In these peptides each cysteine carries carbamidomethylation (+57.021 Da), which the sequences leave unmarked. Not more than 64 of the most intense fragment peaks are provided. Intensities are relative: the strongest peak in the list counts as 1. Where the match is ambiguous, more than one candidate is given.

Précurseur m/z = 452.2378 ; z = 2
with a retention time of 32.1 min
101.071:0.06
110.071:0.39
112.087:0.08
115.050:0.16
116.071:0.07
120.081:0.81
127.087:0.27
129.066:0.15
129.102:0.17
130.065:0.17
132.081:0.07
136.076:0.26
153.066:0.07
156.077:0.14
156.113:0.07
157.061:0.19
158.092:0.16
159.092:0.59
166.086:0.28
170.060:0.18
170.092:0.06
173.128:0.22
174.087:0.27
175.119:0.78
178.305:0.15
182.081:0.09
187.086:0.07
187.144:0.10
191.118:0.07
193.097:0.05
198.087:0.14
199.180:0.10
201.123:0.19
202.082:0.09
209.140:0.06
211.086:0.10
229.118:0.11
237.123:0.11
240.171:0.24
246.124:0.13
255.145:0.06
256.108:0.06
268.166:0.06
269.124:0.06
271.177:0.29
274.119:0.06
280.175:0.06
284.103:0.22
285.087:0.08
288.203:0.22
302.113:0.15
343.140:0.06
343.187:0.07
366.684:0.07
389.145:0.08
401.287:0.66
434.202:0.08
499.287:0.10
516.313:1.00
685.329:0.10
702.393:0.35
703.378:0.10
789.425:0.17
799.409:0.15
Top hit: NSWDIIR (high)
Elemental formula: C40H62N12O12; Calculated mass: 902.4610 Da; Cleavages seen: 6 of 6; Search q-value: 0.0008; Source protein: Thrombospondin-like N-terminal domain-containing protein (O3P69_007548, A0AAW0V070); Taxon: Scylla paramamosain; Measured neutral mass: 902.461 Da
Matched peaks:
112.09 immonium R-17
158.09 y1-17
159.09 immonium W
174.09 a2
175.12 y1
201.12 DI-28 internal
202.08 b2
229.12 DI internal
246.12 SW-28 internal
256.11 SW-18 internal
271.18 y2-17
274.12 SW internal
288.20 y2
302.11 WD internal
343.19 y5-17^2
389.15 SWD internal
401.29 y3
499.29 y4-17
516.31 y4
702.39 y5
789.43 y6

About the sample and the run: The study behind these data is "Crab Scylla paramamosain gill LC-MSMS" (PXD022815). Sample origin: Scylla paramamosain. Gill proteins extracted with 8 M urea and sonication, cleaned up, separated by SDS-PAGE in five fractions, in-gel trypsin digestion, fractions pooled; C18 nanoLC with 194 min gradient on Orbitrap Fusion Lumos, DDA HCD; MaxQuant LFQ. The peptides result from digestion with trypsin. Instrument and fragmentation method: Orbitrap Fusion Lumos, HCD.